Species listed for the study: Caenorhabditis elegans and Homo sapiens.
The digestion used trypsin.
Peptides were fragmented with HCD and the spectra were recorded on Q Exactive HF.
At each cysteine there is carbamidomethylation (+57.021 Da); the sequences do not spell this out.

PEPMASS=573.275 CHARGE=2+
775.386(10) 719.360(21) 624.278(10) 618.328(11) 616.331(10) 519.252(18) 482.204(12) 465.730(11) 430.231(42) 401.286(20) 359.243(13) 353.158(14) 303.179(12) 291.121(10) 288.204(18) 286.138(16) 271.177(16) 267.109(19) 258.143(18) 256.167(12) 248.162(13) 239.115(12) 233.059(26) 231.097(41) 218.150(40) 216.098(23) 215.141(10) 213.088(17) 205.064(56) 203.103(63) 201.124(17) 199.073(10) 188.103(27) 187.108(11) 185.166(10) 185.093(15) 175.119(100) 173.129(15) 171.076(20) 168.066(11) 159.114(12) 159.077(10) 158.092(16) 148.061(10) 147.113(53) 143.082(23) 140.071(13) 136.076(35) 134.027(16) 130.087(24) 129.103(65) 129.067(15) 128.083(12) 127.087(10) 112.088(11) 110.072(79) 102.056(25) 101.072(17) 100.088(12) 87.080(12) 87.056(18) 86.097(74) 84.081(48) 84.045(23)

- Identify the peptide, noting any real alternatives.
  NTHEAAM[Dioxidation]ALR 0.90

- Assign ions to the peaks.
  immonium E-18	84.05
immonium L/I	86.10
a1	87.06
immonium E	102.06
immonium H	110.07
immonium R-17	112.09
y1-17	158.09
y1	175.12
a2	188.10
b2-17	199.07
b2	216.10
y2-17	271.18
y2	288.20
b3	353.16
y3	359.24
y8^2	465.73
b4	482.20
b6	624.28
y7-18	775.39